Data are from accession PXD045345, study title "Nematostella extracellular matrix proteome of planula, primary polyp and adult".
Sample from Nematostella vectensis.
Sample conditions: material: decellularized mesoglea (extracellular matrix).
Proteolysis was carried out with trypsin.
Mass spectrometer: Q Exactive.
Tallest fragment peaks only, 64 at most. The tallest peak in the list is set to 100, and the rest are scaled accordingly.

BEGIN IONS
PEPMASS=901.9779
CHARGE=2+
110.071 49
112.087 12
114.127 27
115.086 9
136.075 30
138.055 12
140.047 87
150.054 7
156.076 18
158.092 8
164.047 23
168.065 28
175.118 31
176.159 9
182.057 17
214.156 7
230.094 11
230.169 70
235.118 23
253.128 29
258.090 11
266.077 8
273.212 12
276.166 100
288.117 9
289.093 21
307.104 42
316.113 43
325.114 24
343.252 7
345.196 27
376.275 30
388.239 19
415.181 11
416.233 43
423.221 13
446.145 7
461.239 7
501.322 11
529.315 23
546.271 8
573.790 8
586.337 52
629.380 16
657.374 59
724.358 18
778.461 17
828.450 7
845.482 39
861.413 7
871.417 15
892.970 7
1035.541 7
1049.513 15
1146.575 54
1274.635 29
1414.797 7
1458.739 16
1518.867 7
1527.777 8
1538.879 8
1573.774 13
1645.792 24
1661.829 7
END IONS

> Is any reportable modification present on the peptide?
Yes: a TMT 6/10/11-plex tag on the N-terminus.

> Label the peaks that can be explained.
y1 +R 175.12, y2 +T 276.17, y6 724.36, y9 +PVE 1049.51, y10 +P 1146.58, y10++ 573.79, y12 +GA 1274.64, y14 +AI 1458.74, b1 +[TMT6plex]-D 345.20, b2 +A 416.23, b3 +I 529.32, b4 +G 586.34, b5 +A 657.37, b13 1527.78, y1-NH3 158.09, a2 388.24, a3 501.32, a5 629.38, precursor-H2O++ 892.97, internal-PPVE 423.22, immonium R-NH3 112.09, immonium Y 136.08, tag ion 230.17

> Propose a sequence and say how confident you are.
[TMT6plex]-DAIGAPPVEGLYDTR (99%)

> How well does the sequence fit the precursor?
The theoretical value, m/z 901.9779, yields a relative error of 0.0 ppm.